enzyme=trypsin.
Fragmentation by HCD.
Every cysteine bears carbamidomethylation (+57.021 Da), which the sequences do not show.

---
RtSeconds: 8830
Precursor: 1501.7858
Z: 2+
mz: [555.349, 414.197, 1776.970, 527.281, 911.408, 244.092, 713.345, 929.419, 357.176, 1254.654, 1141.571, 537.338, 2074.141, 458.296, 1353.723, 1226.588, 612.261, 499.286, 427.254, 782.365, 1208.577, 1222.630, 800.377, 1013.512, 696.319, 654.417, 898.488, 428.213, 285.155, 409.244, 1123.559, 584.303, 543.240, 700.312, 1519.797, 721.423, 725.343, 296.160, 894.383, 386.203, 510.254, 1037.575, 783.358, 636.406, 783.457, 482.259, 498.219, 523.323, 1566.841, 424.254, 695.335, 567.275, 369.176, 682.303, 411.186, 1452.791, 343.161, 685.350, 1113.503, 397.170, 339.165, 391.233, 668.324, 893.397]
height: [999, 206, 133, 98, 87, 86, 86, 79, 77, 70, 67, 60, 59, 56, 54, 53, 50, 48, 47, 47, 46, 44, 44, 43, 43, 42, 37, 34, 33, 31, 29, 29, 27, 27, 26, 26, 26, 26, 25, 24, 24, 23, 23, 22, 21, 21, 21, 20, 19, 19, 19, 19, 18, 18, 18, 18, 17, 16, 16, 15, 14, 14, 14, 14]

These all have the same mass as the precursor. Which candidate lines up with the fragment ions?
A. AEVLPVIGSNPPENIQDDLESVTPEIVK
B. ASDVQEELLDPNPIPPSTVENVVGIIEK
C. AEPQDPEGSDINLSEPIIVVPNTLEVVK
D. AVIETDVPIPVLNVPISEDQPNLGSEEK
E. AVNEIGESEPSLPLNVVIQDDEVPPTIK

Answer: E
Tally of matched b and y ions: 0 for A, 0 for B, 0 for C, 0 for D and 23 for E.

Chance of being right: 99%
Interpreted peaks: y5 at 555.349, b4 at 414.197, y16 at 1776.970, b5 at 527.281, b9-H2O at 911.408, int(NE) at 244.092, b7 at 713.345, b9 at 929.419, int(NEI) at 357.176, y11 at 1254.654, y10 at 1141.571, y5-H2O at 537.338, y19 at 2074.141, y4 at 458.296, y12 at 1353.723, b12 at 1226.588, a5 at 499.286, b8-H2O at 782.365, b12-H2O at 1208.577, b8 at 800.377, y9 at 1013.512, b7-NH3 at 696.319, y6 at 654.417, y8 at 898.488, b3 at 285.155, int(PPTI) at 409.244, y10-H2O at 1123.559, b6 at 584.303, int(PPT) at 296.160, a4 at 386.203, b5-NH3 at 510.254, y19++ at 1037.575, b8-NH3 at 783.358, y6-H2O at 636.406, y7 at 783.457, int(PLNVV) at 523.323, y14 at 1566.841, int(PLNV) at 424.254, b7-H2O at 695.335, b6-NH3 at 567.275, y13 at 1452.791, int(VNE) at 343.161, a7 at 685.350, b11 at 1113.503, b4-NH3 at 397.170, int(NEI-H2O) at 339.165